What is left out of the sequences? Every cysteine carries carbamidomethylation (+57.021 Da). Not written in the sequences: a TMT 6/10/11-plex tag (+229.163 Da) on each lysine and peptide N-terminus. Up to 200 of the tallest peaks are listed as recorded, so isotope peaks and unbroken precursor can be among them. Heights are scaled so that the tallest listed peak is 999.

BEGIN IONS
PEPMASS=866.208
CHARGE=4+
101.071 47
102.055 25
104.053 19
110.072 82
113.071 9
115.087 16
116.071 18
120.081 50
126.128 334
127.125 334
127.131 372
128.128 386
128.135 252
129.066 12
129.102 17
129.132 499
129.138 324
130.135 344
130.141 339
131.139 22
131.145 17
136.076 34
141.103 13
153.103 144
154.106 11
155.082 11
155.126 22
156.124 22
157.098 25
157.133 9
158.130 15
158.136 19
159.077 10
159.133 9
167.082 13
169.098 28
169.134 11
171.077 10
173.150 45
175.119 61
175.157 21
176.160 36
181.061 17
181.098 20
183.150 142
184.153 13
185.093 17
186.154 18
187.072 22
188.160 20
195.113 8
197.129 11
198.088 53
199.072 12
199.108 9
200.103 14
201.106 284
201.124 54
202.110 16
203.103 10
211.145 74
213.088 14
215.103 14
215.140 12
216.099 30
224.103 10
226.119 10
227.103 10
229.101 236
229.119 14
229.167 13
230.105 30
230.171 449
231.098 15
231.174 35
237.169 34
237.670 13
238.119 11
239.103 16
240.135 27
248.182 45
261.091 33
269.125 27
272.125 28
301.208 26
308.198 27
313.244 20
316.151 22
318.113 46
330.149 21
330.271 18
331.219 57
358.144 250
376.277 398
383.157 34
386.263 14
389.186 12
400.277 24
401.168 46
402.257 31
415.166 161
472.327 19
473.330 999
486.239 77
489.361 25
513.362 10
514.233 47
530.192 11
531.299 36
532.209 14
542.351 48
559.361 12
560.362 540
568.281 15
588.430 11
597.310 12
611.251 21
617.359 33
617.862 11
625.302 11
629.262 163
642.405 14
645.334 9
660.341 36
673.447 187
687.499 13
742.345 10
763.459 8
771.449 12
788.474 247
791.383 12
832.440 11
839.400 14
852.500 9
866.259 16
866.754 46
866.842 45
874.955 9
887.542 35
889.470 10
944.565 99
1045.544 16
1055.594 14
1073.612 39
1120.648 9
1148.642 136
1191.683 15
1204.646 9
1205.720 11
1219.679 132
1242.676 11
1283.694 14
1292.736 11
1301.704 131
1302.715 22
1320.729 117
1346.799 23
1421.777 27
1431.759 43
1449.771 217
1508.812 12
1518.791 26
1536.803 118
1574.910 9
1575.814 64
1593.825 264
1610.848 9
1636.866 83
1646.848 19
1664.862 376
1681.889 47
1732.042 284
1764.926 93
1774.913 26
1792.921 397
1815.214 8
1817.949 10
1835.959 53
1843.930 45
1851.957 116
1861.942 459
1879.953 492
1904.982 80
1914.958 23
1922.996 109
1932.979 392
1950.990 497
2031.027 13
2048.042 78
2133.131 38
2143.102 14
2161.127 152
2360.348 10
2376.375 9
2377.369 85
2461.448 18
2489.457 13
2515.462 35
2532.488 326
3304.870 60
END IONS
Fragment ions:
  376.277 y1
  473.330 y2
  237.169 y2^2
  560.362 y3
  673.447 y4
  788.474 y5
  887.542 y6
  944.565 y7
  1073.612 y8
  1204.646 y9
  1301.704 y10
  331.219 b1
  402.257 b2
  531.299 b3
  660.341 b4
  791.383 b5
  1148.642 b6
  1219.679 b7
  1320.729 b8
  1449.771 b9
  1536.803 b10
  1593.825 b11
  1664.862 b12
  1792.921 b13
  1879.953 b14
  1950.990 b15
  2048.042 b16
  2161.127 b17
  542.351 y3-H2O
  771.449 y5-NH3
  1055.594 y8-H2O
  1283.694 y10-H2O
  1431.759 b9-H2O
  1518.791 b10-H2O
  1575.814 b11-H2O
  1646.848 b12-H2O
  1774.913 b13-H2O
  1861.942 b14-H2O
  1932.979 b15-H2O
  2031.027 b16-NH3
  2143.102 b17-H2O
  1120.648 a6
  1191.683 a7
  1292.736 a8
  1421.777 a9
  1508.812 a10
  1636.866 a12
  1764.926 a13
  1851.957 a14
  1922.996 a15
  2133.131 a17
  129.066 int. GA
  129.102 int. GV-CO
  141.103 int. AP-CO
  157.098 int. GV
  159.077 int. SA
  167.082 int. SP-H2O
  169.098 int. AP
  183.150 int. PL-CO
  185.093 int. SP
  187.072 int. EG
  198.088 int. QS-H2O
  200.103 int. AQ
  201.106 int. PM-CO
  201.124 int. IS
  203.103 int. TE-CO
  211.145 int. PL
  213.088 int. TE-H2O
  215.103 int. VD
  216.099 int. QS
  229.101 int. PM
  229.119 int. DI
  231.098 int. TE
  261.091 int. EM
  272.125 int. GVD
  308.198 int. PLP
  316.151 int. DIS
  318.113 int. MEG
  358.144 int. PME
  401.168 int. EGVD
  415.166 int. PMEG
  514.233 int. PMEGV
  568.281 int. PLPME
  625.302 int. PLPMEG
  629.262 int. PMEGVD
  101.071 Imm-Q
  102.055 Imm-E
  104.053 Imm-M
  230.171 tag ion
  126.128 tag reporter
  127.125 tag reporter
  127.131 tag reporter
  128.128 tag reporter
  128.135 tag reporter
  129.132 tag reporter
  129.138 tag reporter
  130.135 tag reporter
  130.141 tag reporter
  131.139 tag reporter
  131.145 tag reporter
  184.153 int. PL-CO+i
  202.110 int. PM-CO+i
  230.105 int. PM+i
  231.174 tag ion+i
  237.670 y2^2+i
  1302.715 y10+i
Best candidate: TAEEMKATESGAQSAPLPMEGVDISPK
Chance of being right: 0.99
Alternatives: none found
Mods: only the fixed ones | Elemental formula: C140[13C]12H252N33[15N]3O50S2 | Monoisotopic mass: 3460.8038 Da | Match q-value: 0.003 | Residues the ladder does not order: none

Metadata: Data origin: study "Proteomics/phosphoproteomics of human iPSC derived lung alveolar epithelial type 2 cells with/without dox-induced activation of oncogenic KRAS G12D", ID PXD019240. Sample origin: Homo sapiens. Sample conditions: strain: iPSC line with NKX2-1 GFP and SFTPC tdTomato reporters; material: iPSC-derived alveolar epithelial type 2 cells; genotype: doxycycline-inducible KRAS G12D in AAVS1; extract: whole proteome; tmt mix: doxycycline vs vehicle. Enzyme used for proteolysis: trypsin. Data acquired on Q Exactive HF-X. Processing: isotope clusters collapsed and converted to charge 1; other peaks left as measured.